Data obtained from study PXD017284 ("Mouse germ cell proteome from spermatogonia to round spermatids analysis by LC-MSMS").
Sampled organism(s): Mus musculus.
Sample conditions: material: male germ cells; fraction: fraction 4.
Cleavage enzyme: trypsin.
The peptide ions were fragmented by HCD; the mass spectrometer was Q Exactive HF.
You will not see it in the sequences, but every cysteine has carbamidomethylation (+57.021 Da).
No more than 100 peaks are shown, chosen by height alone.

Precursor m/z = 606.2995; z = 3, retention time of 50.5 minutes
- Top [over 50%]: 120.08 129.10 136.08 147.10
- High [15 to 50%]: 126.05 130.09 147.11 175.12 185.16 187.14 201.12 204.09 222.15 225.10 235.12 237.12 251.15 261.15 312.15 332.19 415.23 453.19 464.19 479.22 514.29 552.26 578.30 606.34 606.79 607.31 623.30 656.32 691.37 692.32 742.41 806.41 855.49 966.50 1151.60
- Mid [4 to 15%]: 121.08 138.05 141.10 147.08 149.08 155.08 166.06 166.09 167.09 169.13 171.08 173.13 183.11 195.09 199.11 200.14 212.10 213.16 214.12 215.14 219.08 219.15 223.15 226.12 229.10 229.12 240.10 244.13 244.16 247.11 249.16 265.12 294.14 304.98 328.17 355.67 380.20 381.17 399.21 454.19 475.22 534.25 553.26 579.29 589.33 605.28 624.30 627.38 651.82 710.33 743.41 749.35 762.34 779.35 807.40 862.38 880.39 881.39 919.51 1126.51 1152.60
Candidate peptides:
- HSPMVASSTLDIVM[Oxidation]ANK 0.99
Molecular formula: C76H129N21O26S2
Error: -5.1 ppm
Cleavages seen: 12 of 16
Protein match: Ribonucleoside-diphosphate reductase large subunit (Rrm1, P07742)
Residues: 112-128
Species: Mus musculus
Measured neutral mass: 1815.877 Da
Peak identities: 129.10 [y1-H2O], 130.09 [y1-NH3], 147.11 [y1], 225.10 [b2], 244.13 [y2-NH3], 261.15 [y2], 312.15 [b6++], 328.17 [PMV internal], 332.19 [y3], 355.67 [b7++], 399.21 [PMVA internal], 415.23 [y4-CH4SO], 453.19 [b4], 454.19 [b4 M+1], 479.22 [y4], 514.29 [y5-CH4SO], 534.25 [b5-H2O], 552.26 [b5], 553.26 [b5 M+1], 578.30 [y5], 623.30 [b6], 624.30 [b6 M+1], 627.38 [y6-CH4SO], 691.37 [y6], 692.32 [b7-H2O], 710.33 [b7], 742.41 [y7-CH4SO], 743.41 [y7-CH4SO M+1], 779.35 [b8-H2O], 806.41 [y7], 807.40 [y7 M+1], 855.49 [y8-CH4SO], 880.39 [b9-H2O], 881.39 [b9-H2O M+1], 1126.51 [b11]